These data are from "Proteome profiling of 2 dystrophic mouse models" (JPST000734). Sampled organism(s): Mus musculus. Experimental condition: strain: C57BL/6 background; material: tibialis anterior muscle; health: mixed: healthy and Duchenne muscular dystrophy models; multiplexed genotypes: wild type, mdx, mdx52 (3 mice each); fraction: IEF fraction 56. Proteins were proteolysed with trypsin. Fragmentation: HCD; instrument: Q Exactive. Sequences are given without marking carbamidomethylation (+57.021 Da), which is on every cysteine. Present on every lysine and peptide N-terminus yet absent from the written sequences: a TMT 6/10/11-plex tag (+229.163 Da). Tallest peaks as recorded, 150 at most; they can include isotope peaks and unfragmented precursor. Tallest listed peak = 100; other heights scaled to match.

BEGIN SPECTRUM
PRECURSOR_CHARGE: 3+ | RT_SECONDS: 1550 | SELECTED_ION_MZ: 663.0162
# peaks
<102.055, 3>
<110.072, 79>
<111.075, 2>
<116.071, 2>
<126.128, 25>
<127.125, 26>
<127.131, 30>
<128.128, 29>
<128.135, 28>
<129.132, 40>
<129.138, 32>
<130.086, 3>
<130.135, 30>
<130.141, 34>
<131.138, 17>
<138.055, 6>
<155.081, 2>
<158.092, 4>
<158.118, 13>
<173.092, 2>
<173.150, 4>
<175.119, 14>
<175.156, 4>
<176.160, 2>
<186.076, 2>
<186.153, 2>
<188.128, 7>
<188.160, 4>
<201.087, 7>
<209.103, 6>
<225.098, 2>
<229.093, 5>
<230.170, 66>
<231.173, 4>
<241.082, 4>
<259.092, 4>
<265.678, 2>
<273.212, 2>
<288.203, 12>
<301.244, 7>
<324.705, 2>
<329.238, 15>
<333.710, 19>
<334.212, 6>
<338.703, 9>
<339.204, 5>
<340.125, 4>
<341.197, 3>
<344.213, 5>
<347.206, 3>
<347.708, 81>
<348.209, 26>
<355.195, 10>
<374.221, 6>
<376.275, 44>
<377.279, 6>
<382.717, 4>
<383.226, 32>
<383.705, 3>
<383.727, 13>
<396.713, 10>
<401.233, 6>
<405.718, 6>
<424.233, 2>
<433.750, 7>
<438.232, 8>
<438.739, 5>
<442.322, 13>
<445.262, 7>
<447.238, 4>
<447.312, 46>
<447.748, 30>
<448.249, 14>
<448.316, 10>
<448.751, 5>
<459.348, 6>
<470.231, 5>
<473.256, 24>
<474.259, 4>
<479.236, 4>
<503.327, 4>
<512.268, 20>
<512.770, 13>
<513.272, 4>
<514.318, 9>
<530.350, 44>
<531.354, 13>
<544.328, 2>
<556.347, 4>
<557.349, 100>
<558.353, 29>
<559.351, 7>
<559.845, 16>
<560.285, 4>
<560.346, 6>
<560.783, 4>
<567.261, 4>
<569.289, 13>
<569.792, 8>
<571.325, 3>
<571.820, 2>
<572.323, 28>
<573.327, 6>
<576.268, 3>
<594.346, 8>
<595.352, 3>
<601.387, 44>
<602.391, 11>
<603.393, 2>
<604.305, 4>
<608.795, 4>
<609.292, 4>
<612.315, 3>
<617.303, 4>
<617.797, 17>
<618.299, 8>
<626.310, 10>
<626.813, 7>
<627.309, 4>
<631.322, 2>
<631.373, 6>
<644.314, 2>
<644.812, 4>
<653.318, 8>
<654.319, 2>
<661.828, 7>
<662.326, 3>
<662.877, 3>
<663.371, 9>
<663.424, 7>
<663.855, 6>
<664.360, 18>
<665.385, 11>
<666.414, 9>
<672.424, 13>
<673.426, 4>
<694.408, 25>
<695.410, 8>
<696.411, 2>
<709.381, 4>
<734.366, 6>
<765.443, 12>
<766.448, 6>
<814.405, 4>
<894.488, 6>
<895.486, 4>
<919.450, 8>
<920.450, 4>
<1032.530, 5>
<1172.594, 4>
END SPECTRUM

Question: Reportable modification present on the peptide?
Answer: Yep: oxidation on M12.

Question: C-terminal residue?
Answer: Lysine (K)

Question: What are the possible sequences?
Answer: VLDHAEENNAAM(+15.99)AK
Probability correct: 0.99
Close rivals: none in contention

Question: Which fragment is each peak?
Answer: 376.275 y1, 447.312 y2, 594.346 y3, 665.385 y4, 329.238 b1, 442.322 b2, 557.349 b3, 694.408 b4, 347.708 b4++, 765.443 b5, 383.226 b5++, 894.488 b6, 447.748 b6++, 512.268 b7++, 569.289 b8++, 626.310 b9++, 530.350 y3-CH4SO, 601.387 y4-CH4SO, 672.424 y5-CH4SO, 338.703 b4-H2O++, 374.221 b5-H2O++, 438.739 b6-H2O++, 560.285 b8-H2O++, 617.303 b9-H2O++, 617.797 b9-NH3++, 653.318 b10-NH3++, 301.244 a1, 666.414 a4, 173.092 internal AE-CO, 201.087 internal AE, 209.103 internal HA, 229.093 internal NN, 241.082 internal EE-H2O, 259.092 internal EE, 102.055 imm E, 110.072 imm H, 230.170 intact tag, 126.128 reporter, 127.125 reporter, 127.131 reporter, 128.128 reporter, 128.135 reporter, 129.132 reporter, 129.138 reporter, 130.135 reporter, 130.141 reporter, 131.138 reporter, 111.075 imm H isotope, 231.173 intact tag isotope, 339.204 b4-H2O++ isotope, 348.209 b4++ isotope, 377.279 y1 isotope, 383.727 b5++ isotope, 448.249 b6++ isotope, 448.316 y2 isotope, 448.751 b6++ 2nd isotope, 512.770 b7++ isotope, 513.272 b7++ 2nd isotope, 531.354 y3-CH4SO isotope, 558.353 b3 isotope, 559.351 b3 2nd isotope, 560.783 b8-H2O++ isotope, 569.792 b8++ isotope, 595.352 y3 isotope, 602.391 y4-CH4SO isotope, 603.393 y4-CH4SO 2nd isotope, 618.299 b9-NH3++ isotope, 626.813 b9++ isotope, 627.309 b9++ 2nd isotope, 673.426 y5-CH4SO isotope, 695.410 b4 isotope, 696.411 b4 2nd isotope, 766.448 b5 isotope, 895.486 b6 isotope

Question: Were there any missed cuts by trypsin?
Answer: It has none.

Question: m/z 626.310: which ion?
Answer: The signal at m/z 626.310 corresponds to b9++, namely the first 9 residues (VLDHAEENN), charge 2+.

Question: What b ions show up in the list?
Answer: b1, b2, b3, b4, b5, b6, b7, b8 and b9.